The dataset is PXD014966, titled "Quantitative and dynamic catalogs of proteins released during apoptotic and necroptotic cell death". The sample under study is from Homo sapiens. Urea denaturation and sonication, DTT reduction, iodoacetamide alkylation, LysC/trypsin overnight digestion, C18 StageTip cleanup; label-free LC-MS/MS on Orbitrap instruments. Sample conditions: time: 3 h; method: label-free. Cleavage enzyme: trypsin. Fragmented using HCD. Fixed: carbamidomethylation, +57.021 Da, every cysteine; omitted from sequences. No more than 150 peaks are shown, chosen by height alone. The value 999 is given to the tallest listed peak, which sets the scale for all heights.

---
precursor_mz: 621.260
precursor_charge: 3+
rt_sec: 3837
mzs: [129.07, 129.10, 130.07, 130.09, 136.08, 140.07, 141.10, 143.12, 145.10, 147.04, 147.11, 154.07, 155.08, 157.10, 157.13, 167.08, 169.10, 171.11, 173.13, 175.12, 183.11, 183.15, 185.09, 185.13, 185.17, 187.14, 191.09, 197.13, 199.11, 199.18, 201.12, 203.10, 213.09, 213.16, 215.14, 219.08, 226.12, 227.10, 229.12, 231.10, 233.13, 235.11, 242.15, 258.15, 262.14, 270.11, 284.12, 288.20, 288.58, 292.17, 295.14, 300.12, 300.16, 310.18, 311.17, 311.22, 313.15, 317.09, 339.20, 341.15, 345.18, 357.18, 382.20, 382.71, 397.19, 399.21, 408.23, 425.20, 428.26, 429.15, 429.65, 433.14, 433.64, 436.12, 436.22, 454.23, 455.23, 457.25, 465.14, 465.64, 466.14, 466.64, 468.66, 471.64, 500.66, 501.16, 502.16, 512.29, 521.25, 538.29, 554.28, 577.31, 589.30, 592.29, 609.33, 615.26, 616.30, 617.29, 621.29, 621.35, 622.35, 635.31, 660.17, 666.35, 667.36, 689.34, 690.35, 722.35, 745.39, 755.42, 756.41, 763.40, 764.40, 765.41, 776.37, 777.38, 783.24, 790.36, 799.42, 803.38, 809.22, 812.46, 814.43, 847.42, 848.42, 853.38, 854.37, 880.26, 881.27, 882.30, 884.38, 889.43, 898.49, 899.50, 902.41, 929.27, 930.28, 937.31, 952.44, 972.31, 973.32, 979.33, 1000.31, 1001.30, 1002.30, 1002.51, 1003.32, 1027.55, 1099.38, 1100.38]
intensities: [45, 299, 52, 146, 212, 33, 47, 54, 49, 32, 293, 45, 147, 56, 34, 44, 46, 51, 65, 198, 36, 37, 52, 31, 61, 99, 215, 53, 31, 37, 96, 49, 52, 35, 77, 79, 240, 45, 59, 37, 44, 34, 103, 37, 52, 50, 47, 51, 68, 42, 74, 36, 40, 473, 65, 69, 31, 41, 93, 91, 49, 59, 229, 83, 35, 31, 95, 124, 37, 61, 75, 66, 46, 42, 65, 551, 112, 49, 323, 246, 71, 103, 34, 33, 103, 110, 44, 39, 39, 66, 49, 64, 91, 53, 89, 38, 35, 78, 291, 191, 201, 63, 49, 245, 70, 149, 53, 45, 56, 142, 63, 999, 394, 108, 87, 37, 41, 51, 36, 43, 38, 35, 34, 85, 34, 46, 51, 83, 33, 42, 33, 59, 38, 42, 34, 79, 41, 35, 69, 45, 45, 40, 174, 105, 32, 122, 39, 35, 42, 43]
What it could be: {"M[Oxidation]APYQGPDAVPGALDYK plus an iron(III) ion in place of three protons (+52.911 Da), site not determined": 0.90}
Protein match: Alpha-actinin-4 (ACTN4, O43707); Position in protein: 883-899; Protein's organism: Homo sapiens; Observed mass: 1860.758 Da
Peak labels: y1-18 129.10 | y1-17 130.09 | immonium Y 136.08 | y1 147.11 | b2-64 155.08 | a2 191.09 | b2 219.08 | PGA internal 226.12 | GAL internal 242.15 | y2-18 292.17 | ALD internal 300.16 | y2 310.18 | PGAL internal 339.20 | GALD internal 357.18 | y7(2+) 382.20 | y7(2+) 13C 382.71 | y3 425.20 | PGALD internal 454.23 | PGALD internal 13C 455.23 | y4 538.29 | y5 609.33 | PGALDY internal 617.29 | y6 666.35 | y6 13C 667.36 | y7-18 745.39 | y7 763.40 | y7 13C 764.40 | y7 13C2 765.41 | b8 929.27 | b8 13C 930.28 | a9 972.31 | a9 13C 973.32 | b9 1000.31 | b10 1099.38 | b10 13C 1100.38